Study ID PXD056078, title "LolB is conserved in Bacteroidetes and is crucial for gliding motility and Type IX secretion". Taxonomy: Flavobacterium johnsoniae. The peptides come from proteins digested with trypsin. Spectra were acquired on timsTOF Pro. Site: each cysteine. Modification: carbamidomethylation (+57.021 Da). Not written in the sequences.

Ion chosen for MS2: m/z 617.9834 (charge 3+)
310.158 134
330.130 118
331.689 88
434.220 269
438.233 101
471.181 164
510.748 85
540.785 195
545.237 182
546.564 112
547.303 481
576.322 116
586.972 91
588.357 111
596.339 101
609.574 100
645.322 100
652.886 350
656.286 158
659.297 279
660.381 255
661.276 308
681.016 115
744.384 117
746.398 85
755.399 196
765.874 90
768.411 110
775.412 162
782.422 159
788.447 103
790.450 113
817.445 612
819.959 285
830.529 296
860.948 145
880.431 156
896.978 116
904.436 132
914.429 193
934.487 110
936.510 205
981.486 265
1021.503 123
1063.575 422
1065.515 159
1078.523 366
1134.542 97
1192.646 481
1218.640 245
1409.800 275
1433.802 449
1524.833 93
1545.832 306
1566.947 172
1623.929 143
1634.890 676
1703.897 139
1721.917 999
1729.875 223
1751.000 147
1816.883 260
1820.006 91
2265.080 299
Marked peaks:
330.130,internal AEE
434.220,y3
547.303,y4
596.339,y9^2
652.886,y10^2
660.381,y5
661.276,b6
788.447,y6
817.445,y13^2
860.948,y14^2
1063.575,y8
1433.802,y11
1545.832,y12-NH3
1703.897,y14-NH3
Best hit: MSAEELKQFQILQMR (confidence 99%)
Modifications: none; Formula: C80H134N22O24S2; Precursor error: -5.3 ppm; Matched intensity: 29%; Bonds covered: 10 of 14; Species: Flavobacterium johnsoniae